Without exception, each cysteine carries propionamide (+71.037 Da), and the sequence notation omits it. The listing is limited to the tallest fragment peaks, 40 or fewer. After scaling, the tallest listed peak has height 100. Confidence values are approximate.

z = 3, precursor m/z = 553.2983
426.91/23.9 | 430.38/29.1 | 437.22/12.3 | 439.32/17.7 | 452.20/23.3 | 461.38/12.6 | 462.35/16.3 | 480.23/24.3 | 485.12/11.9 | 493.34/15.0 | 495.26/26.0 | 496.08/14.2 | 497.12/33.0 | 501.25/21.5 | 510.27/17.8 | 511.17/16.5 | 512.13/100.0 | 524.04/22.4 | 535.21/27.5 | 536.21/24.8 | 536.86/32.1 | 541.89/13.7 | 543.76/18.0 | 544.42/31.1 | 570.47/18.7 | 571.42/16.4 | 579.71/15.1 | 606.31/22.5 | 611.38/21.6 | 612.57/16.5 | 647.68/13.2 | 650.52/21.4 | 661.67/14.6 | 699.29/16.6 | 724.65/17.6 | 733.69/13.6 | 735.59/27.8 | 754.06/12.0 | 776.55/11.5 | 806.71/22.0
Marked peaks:
ion	m/z
y4	430.38
y5	501.25
y7	735.59
b7	724.65
b8 2+	426.91
b11 2+	579.71
Match: VVLAEVIQAFSAPENA
Estimated probability: 80%
Other candidates: none of these, probability 20%

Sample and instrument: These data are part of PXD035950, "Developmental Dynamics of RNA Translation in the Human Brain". Sample: Homo sapiens. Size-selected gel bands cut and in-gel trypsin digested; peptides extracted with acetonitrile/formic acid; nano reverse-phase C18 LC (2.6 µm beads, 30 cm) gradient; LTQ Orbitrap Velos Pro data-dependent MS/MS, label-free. Sample conditions: material: neurons. Proteins were digested with trypsin. Instrument and fragmentation method: LTQ Orbitrap Velos, CID. The fragment scans are low resolution (about ±0.5 m/z).